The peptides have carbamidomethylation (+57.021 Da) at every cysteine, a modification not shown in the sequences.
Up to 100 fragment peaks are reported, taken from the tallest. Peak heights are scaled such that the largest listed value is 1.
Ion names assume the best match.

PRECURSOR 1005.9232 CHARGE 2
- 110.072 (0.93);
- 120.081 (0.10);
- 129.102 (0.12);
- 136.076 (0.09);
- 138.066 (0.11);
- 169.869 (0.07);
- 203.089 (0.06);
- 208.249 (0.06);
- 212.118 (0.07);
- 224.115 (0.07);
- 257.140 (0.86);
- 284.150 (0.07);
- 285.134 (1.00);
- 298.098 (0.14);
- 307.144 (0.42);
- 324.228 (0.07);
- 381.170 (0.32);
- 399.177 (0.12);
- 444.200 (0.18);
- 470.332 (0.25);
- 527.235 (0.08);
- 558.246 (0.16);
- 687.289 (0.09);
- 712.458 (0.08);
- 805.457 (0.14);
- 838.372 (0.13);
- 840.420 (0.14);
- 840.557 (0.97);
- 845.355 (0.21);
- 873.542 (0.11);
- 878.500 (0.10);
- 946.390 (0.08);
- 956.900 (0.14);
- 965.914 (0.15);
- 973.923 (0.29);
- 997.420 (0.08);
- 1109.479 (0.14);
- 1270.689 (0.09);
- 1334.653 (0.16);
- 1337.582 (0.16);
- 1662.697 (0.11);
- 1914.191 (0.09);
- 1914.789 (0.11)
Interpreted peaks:
| m/z | ion |
|---|---|
| 307.144 | y2 |
| 444.200 | y3 |
| 558.246 | y4 |
| 687.289 | y5 |
| 845.355 | y7 |
| 1109.479 | y9 |
| 1337.582 | y11 |
| 285.134 | b2 |
| 399.177 | b3 |
| 527.235 | b4 |
| 129.102 | y1-H2O |
| 381.170 | b3-H2O |
| 257.140 | a2 |
| 973.923 | precursor-CH4SO++ |
| 997.420 | precursor-NH3++ |
| 298.098 | int HC |
| 110.072 | immonium H |
| 120.081 | immonium F |
| 136.076 | immonium Y |
Suggested sequence: HFNQM(+15.99)LDYTSAENHCK
ID confidence: confident
PTMs: oxidation on M5
Molecular formula: C84H123N25O29S2
Theoretical neutral mass: 2009.8360 Da
Mass error: -2.1 ppm
Matched intensity: 61%
Cleavages seen: 10 of 15
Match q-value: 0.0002
Protein match: Lectin (LOC106597314, A0A1S3QVR5)
Protein positions: 56-71
Species: Salmo salar
Residues whose order the peaks leave open: H1-F2, L6-D7, Y8-T9, S10-A11, C15-K16

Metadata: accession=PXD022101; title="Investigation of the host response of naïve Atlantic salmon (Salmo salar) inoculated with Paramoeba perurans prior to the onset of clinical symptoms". The sample was sourced from Salmo salar. Recorded for this sample: material: blood serum. Proteins were subjected to digestion with trypsin. MS/MS on Q Exactive, fragmentation by HCD.